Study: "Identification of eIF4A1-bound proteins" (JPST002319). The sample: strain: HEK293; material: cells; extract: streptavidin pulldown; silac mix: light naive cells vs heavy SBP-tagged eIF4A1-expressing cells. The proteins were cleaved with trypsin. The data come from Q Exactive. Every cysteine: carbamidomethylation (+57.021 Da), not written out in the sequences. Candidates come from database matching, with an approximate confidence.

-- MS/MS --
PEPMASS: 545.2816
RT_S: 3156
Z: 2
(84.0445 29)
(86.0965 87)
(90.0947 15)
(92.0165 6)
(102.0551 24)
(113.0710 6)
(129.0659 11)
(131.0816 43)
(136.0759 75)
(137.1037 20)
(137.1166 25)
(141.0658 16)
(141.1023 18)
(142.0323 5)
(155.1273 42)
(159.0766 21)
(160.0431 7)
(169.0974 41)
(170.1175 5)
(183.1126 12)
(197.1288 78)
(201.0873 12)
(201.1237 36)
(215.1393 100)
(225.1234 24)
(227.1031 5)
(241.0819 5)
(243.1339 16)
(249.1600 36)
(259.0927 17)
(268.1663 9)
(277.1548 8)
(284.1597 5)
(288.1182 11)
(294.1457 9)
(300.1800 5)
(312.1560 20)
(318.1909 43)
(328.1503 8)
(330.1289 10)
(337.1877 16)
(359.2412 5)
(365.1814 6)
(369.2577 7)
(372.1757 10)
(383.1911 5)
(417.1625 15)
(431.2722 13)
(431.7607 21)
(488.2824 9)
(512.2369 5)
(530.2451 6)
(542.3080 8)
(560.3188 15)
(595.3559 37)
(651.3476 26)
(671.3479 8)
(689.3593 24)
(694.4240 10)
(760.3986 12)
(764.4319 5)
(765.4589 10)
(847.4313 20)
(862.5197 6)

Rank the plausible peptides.
ELSAEELYK(+8.01), high

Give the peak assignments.
84.0445	Imm-E-H2O
86.0965	Imm-L/I
102.0551	a1
131.0816	internal SA-CO
136.0759	Imm-Y
137.1166	y1-H2O
141.0658	internal SA-H2O
155.1273	y1
159.0766	internal SA
183.1126	internal LS-H2O
201.0873	internal AE
201.1237	internal LS
215.1393	a2
225.1234	b2-H2O
241.0819	internal EE-H2O
243.1339	b2
249.1600	internal LY-CO
259.0927	internal EE
277.1548	internal LY
288.1182	internal SAE
300.1800	y2-H2O
312.1560	b3-H2O
318.1909	y2
330.1289	internal AEE
372.1757	internal EEL
383.1911	b4-H2O
417.1625	internal SAEE
431.2722	y3
512.2369	b5-H2O
530.2451	b5
542.3080	y4-H2O
560.3188	y4
671.3479	y5-H2O
689.3593	y5
760.3986	y6
847.4313	y7

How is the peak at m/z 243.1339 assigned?
m/z 243.1339 corresponds to b2, i.e. the first 2 residues (EL), charge 1+.

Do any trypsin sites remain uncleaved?
Count: 0.